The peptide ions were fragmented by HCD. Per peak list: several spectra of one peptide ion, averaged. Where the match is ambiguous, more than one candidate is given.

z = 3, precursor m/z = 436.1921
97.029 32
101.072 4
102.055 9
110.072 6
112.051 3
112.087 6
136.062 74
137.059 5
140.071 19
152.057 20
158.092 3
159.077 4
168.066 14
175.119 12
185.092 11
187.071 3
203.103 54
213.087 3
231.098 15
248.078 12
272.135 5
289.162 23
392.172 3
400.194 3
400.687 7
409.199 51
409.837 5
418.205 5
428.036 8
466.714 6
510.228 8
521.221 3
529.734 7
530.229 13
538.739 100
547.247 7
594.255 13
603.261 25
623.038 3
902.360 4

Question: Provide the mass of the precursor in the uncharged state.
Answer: The m/z less the proton mass (1.00728), all multiplied by 3, is 1305.554 Da.

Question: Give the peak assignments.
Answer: Imm-E = 102.055 | Imm-R-NH3 = 112.087 | y1-NH3 = 158.092 | int(EG-CO) = 159.077 | y1 = 175.119 | int(EG) = 187.071 | a2 = 203.103 | b2-H2O = 213.087 | b2 = 231.098 | y2-NH3 = 272.135 | y2 = 289.162 | y3-H2O = 400.194 | y6-NH3++ = 400.687 | y6++ = 409.199 | y3 = 418.205 | y7++ = 466.714 | y8++ = 510.228 | y9-H2O++ = 529.734 | y9++ = 538.739 | y4 = 547.247 | y10-H2O++ = 594.255 | y10++ = 603.261

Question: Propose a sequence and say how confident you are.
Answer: TEGSDNREENR - 99%

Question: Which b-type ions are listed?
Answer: b2.

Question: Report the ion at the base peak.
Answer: The ion y9++ gives the peak at m/z 538.739; it corresponds to the last 9 residues (GSDNREENR), charge 2+.

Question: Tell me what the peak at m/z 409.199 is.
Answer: m/z 409.199 is identified as y6++, representing the last 6 residues (NREENR), charge 2+.

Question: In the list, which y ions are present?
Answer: y1, y2, y3, y4, y6, y7, y8, y9 and y10.